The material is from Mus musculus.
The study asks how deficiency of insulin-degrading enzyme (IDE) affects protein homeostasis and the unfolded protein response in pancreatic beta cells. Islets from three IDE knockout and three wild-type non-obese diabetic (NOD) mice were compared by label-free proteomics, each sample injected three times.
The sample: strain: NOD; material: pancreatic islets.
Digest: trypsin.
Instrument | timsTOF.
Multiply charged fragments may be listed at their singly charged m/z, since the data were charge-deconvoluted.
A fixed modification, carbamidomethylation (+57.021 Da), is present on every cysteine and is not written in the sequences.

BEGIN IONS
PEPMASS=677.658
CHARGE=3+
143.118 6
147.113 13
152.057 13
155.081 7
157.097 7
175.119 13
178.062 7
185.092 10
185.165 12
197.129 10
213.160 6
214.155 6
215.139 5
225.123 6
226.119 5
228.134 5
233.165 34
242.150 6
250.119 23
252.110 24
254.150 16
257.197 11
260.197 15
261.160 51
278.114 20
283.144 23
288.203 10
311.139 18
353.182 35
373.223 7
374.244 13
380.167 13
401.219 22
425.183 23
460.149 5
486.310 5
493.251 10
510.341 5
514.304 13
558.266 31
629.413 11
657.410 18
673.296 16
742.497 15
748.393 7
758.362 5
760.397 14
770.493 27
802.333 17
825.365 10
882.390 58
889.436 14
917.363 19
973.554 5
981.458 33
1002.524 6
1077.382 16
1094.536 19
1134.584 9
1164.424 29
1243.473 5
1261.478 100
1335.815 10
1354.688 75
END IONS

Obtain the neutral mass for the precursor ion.
The value is 2029.952 Da, the product of (m/z − 1.00728) and 3.

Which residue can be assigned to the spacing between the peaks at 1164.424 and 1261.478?
Gap of 97.054 observed, consistent with residue mass 97.053 for proline (P).

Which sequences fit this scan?
  KKPGVFIPSCDEDGYYR | 99%

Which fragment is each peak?
1261.478 y10+
558.266 y4+
1164.424 y9+
770.493 b7+
401.219 PGVF internal
917.363 y7+
657.410 b6+
802.333 y6+
254.150 PGV internal
1077.382 y8+
673.296 y5+
742.497 a7+
175.119 y1+
514.304 PGVFI internal
257.197 b2+
629.413 a6+
460.149 PSCD internal
510.341 b5+
1243.473 y10-H2O+

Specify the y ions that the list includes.
y1, y4, y5, y6, y7, y8, y9 and y10.